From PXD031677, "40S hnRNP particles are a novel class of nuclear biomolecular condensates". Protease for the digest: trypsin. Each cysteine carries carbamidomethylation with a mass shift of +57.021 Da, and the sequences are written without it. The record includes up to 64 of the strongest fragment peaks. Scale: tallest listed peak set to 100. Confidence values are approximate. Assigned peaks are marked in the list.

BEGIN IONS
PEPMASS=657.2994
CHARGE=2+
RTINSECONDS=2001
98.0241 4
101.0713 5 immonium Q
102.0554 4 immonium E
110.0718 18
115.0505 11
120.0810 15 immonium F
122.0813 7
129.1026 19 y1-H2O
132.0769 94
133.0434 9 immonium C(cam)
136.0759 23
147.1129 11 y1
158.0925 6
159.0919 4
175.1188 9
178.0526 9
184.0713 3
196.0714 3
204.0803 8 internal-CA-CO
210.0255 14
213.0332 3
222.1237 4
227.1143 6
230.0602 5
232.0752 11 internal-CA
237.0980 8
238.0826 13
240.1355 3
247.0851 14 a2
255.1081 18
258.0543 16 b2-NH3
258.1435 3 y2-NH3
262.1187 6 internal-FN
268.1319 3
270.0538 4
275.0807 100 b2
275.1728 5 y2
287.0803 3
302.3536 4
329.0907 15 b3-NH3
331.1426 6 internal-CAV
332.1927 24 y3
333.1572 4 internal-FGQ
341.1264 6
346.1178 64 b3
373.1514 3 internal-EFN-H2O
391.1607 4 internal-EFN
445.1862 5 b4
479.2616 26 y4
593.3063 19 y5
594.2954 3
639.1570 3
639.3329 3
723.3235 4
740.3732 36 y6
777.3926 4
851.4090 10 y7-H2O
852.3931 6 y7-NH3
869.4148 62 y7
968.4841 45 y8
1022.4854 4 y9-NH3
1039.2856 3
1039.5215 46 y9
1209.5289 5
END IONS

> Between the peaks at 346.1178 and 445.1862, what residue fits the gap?
Gap: 99.0684 | Match: valine (V) | Residue mass: 99.0684

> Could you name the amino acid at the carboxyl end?
K (lysine).

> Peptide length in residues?
Residue count: 11.

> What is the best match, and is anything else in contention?
  NCAVEFNFGQK (very strong)

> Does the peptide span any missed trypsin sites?
The peptide contains none.

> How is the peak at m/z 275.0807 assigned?
At m/z 275.0807 the ion is b2, which denotes the first 2 residues (NC), charge 1+.

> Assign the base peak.
The m/z 275.0807 peak is b2, meaning the first 2 residues (NC), charge 1+.